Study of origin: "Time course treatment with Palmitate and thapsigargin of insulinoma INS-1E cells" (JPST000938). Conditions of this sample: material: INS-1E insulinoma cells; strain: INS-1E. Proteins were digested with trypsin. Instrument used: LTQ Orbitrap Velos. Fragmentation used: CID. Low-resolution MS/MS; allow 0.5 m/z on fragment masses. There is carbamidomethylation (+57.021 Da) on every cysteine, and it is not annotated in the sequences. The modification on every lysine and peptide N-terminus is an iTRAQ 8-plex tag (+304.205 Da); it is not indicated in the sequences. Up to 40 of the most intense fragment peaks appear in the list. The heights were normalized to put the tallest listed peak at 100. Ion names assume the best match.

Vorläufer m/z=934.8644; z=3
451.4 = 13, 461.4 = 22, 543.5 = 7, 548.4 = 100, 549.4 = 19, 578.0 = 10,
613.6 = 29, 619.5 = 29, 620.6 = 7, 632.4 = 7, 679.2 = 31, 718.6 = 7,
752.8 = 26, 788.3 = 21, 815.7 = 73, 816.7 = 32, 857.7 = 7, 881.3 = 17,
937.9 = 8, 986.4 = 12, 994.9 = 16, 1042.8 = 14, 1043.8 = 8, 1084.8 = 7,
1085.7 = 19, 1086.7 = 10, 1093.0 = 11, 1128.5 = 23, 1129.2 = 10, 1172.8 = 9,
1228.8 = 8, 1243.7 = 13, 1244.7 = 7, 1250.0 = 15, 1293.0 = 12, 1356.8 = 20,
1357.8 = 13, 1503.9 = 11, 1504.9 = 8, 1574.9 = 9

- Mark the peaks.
  451.4	y1
461.4	b2
543.5	b8 2+
548.4	y2
549.4	y2 isotope
619.5	y3
620.6	y3 isotope
679.2	b11 2+
718.6	y4
752.8	b12 2+
788.3	b13 2+
815.7	y5
857.7	b6
881.3	b15 2+
937.9	b16 2+
994.9	b17 2+
1042.8	y7
1043.8	y7 isotope
1085.7	b8
1086.7	b8 isotope
1093.0	b19 2+
1128.5	b20 2+
1172.8	b9
1228.8	y9
1243.7	b10
1244.7	b10 isotope
1356.8	b11
1357.8	b11 isotope
1503.9	b12
1504.9	b12 isotope
1574.9	b13

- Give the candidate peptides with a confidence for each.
  GVPVAEEVSALFAGELNPVAPK
Assignment confidence: secure, 99%

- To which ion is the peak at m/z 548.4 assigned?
  The peak at m/z 548.4 is y2: the last 2 residues (PK), charge 1+.

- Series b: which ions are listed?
  b2, b6, b8, b9, b10, b11, b12, b13, b15, b16, b17, b19 and b20.

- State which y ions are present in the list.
  y1, y2, y3, y4, y5, y7 and y9.